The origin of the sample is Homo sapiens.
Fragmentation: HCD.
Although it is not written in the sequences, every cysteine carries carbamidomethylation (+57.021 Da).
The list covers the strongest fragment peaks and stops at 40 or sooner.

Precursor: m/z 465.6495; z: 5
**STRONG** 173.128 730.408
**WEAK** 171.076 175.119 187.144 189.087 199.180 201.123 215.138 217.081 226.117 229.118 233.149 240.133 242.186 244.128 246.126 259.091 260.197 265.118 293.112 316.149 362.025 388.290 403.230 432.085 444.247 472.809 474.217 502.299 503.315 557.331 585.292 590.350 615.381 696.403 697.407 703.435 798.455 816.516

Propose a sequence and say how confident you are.
SEKEDKYEEEIKLLSDKLK
Confidence: 99%

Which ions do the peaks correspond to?
y2+: 260.197
y3+: 388.290
y4+: 503.315
y5+: 590.350
y6+: 703.435
y7+: 816.516
y8++: 472.809
b2+: 217.081
b4+: 474.217
y2-H2O+: 242.186
a2+: 189.087
int. LSD: 316.149

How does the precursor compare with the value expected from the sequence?
Referenced to the computed m/z of 465.6505, the error is -2.0 ppm.

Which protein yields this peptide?
Tropomyosin alpha-4 chain (TPM4, P67936), residues 179 to 197.